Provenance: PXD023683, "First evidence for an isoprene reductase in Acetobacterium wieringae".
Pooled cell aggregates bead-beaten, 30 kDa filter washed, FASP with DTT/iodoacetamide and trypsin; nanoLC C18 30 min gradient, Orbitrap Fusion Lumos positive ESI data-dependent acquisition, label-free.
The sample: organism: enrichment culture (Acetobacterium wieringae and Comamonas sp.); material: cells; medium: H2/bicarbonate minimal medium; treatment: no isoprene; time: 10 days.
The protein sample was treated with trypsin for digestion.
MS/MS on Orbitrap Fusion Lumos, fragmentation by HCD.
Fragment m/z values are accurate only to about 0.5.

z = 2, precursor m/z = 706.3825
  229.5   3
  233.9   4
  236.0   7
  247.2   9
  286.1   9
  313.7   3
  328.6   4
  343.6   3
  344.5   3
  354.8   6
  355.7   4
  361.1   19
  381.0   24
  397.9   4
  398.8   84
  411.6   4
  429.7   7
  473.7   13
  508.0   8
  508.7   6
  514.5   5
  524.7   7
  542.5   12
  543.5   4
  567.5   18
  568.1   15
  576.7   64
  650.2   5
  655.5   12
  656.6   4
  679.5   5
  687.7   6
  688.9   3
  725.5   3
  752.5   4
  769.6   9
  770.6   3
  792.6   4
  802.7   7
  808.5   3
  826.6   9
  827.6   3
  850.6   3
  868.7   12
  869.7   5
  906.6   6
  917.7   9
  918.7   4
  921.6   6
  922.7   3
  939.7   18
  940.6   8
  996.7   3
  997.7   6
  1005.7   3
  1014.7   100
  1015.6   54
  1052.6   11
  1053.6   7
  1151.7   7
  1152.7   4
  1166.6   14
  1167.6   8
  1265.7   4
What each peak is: 687.7 is y6, 344.5 is y6^2+, 802.7 is y7, 917.7 is y8, 1014.7 is y9, 508.0 is y9^2+, 576.7 is y10^2+, 725.5 is b6, 826.6 is b7, 939.7 is b8, 1052.6 is b9, 1166.6 is b10, 1265.7 is b11, 996.7 is y9-H2O, 997.7 is y9-NH3, 567.5 is y10-H2O^2+, 808.5 is b7-H2O, 921.6 is b8-H2O, 688.9 is y6 M+1, 827.6 is b7 M+1, 918.7 is y8 M+1, 922.7 is b8-H2O M+1, 940.6 is b8 M+1, 1015.6 is y9 M+1, 1053.6 is b9 M+1, 1167.6 is b10 M+1
Best candidate: LFHPDDTIINVK (almost certain, 99%)
Precursor error: -0.2 ppm
Neutral mass: 1410.750 Da
Order taken from the database: L1-F2